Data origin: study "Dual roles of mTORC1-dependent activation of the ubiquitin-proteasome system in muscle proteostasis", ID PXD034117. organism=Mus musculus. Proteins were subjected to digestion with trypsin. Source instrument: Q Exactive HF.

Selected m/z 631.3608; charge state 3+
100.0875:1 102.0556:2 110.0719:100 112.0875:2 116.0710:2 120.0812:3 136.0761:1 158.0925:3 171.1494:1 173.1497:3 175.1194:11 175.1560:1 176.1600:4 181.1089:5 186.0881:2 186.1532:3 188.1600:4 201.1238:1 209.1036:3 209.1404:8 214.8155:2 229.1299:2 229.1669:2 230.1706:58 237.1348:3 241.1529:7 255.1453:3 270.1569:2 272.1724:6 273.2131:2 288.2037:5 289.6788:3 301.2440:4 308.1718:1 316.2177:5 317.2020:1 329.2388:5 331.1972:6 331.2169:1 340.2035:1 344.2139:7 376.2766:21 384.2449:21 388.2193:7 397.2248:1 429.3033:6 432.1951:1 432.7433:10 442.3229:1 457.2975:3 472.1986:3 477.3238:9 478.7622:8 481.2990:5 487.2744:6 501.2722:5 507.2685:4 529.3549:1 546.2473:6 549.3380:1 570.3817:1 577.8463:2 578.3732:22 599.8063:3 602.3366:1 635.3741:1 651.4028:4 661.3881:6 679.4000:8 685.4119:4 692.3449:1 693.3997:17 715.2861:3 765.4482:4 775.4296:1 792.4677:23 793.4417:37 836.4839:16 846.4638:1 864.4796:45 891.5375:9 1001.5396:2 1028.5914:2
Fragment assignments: [(110.0719, "immonium H"), (158.0925, "int. NA-28"), (181.1089, "int. AH-28"), (186.0881, "int. NA"), (209.1036, "int. AH"), (209.1404, "int. HV-28"), (230.1706, "intact tag"), (237.1348, "int. HV"), (308.1718, "int. AHV"), (376.2766, "y1"), (384.2449, "b2"), (477.3238, "y2"), (481.2990, "b3"), (501.2722, "b8^2+"), (578.3732, "y3"), (651.4028, "a5"), (661.3881, "b5-18"), (679.4000, "b5"), (693.3997, "y4"), (765.4482, "a6"), (775.4296, "b6-18"), (792.4677, "y5"), (793.4417, "b6"), (836.4839, "a7"), (846.4638, "b7-18"), (864.4796, "b7"), (891.5375, "y6"), (1001.5396, "b8"), (1028.5914, "y7")]
Sequence: [TMT6plex]-PGPPTNAHVVDTTK[TMT6plex]
Confidence: 0.99
Mods: a TMT 6/10/11-plex tag on the N-terminus and a TMT 6/10/11-plex tag on K14
Molecular formula: C78[13C]8H140N20[15N]2O25
Monoisotopic mass: 1891.0569 Da
Precursor mass error: +1.9 ppm
Bonds covered: 11 of 13
Species: Mus musculus
Precursor neutral mass: 1891.061 Da
Residues the ladder does not order: P1-G2, P4-T5